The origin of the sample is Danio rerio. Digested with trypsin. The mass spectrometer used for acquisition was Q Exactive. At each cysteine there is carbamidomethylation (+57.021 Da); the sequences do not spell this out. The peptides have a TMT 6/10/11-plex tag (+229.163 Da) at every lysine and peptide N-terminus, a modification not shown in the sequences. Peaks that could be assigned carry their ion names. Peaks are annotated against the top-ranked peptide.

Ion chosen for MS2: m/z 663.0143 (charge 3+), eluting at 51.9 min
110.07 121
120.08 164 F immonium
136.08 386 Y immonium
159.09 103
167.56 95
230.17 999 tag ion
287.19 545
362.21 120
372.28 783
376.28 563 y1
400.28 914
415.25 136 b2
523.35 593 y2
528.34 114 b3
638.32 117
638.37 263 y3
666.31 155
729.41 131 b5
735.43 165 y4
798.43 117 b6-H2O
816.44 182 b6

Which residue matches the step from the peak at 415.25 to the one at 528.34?
The observed gap, 113.09, agrees with the residue mass of leucine or isoleucine (L/I), 113.08.

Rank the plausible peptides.
NALSNSLYCPDFK - 0.99

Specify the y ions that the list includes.
y1, y2, y3 and y4.

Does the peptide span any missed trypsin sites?
No missed sites.

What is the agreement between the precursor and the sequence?
Calculated m/z: 663.0168; error: -3.8 ppm.

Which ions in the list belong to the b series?
b2, b3, b5 and b6.